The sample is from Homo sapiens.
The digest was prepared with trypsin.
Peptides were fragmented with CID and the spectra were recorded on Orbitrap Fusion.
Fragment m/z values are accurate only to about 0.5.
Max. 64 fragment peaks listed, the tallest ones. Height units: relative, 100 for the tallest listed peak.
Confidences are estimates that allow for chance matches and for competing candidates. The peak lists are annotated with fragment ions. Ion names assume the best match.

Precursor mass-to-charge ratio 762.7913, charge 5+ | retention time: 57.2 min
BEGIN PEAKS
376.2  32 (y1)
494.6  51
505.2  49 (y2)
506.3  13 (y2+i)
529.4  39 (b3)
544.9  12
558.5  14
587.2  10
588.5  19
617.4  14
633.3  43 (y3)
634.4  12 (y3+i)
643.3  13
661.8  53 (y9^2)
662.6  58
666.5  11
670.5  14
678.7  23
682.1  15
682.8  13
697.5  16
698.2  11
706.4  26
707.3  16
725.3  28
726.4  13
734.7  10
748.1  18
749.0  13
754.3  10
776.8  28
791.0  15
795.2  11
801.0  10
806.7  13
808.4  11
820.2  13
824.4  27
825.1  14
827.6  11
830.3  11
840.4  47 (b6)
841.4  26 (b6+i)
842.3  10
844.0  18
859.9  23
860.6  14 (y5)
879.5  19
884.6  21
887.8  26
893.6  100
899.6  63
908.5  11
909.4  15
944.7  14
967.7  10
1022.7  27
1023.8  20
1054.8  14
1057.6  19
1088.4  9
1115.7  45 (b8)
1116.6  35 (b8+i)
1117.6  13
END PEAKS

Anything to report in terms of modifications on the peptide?
Yes. Modification(s): a TMT 6/10/11-plex tag on the N-terminus and a TMT 6/10/11-plex tag on K32.

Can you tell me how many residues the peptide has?
32 amino acid residues.

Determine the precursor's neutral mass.
3808.920 Da. Working: subtract the proton mass 1.00728 from the m/z, then multiply by 5.

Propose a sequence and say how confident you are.
1) (+229.16)-GLEPVDFQPQAGFAAEGVESGTAFSDINLQEK(+229.16): near certain